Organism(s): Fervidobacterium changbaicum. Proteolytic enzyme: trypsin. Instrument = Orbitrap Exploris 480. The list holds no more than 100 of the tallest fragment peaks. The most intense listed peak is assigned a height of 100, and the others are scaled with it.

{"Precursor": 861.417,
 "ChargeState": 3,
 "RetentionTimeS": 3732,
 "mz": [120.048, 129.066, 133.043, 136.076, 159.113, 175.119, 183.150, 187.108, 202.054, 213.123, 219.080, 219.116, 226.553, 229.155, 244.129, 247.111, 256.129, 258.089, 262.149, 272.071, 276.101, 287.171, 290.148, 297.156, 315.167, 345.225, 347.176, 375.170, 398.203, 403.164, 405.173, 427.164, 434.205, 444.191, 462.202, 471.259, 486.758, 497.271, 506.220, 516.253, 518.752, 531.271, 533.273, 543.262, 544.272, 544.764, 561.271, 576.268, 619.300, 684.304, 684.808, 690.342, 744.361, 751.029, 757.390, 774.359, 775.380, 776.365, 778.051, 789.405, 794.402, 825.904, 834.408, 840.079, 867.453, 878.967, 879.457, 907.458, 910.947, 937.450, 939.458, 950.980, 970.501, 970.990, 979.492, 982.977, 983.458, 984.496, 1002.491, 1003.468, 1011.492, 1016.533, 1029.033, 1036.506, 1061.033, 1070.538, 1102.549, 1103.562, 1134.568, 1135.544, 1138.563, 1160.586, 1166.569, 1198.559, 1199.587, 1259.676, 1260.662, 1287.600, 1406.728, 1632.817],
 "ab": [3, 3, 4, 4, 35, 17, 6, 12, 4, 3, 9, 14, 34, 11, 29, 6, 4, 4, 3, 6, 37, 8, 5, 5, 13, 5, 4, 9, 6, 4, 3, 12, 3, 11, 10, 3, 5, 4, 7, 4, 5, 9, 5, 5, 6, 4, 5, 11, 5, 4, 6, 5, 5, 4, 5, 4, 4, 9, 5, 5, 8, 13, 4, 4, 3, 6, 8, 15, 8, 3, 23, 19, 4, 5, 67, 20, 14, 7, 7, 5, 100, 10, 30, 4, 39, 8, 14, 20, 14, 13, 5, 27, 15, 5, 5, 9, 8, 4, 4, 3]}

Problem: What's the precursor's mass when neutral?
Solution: Applying (m/z − 1.00728) × 3 yields 2581.229 Da.

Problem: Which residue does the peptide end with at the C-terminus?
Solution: It is arginine (R).

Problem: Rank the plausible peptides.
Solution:
1. SVGAM[Oxidation]VGSGGIVAITDDRC[Carbamidomethyl]M[Oxidation]VEVAR (high, 99%)

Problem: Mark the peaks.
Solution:
ion	m/z
immonium C(cam)	133.04
a2	159.11
y1	175.12
b2	187.11
b3	244.13
int. GAM[Oxidation]	276.10
y5 2+	287.17
b4-H2O	297.16
b4	315.17
y3	345.23
int. VGAM[Oxidation]	375.17
b5-CH4SO	398.20
a5	434.21
b5-H2O	444.19
b5	462.20
y8-CH4SO 2+	486.76
b6-CH4SO	497.27
y8 2+	518.75
a6	533.27
b6-H2O	543.26
y9-CH4SO 2+	544.27
b6	561.27
y9 2+	576.27
y11 2+	684.30
y11 2+ 13C	684.81
y13 2+	776.37
y14 2+	825.90
precursor-CH4SO 3+	840.08
y16 2+	910.95
y17 2+	939.46
y18-CH4SO 2+	950.98
y19-CH4SO 2+	979.49
y18 2+	982.98
y19-H2O 2+	1002.49
y19 2+	1011.49
y20-CH4SO 2+	1029.03
y8	1036.51
y20 2+	1061.03
b13	1102.55
y23-CH4SO 2+	1166.57
y23 2+	1198.56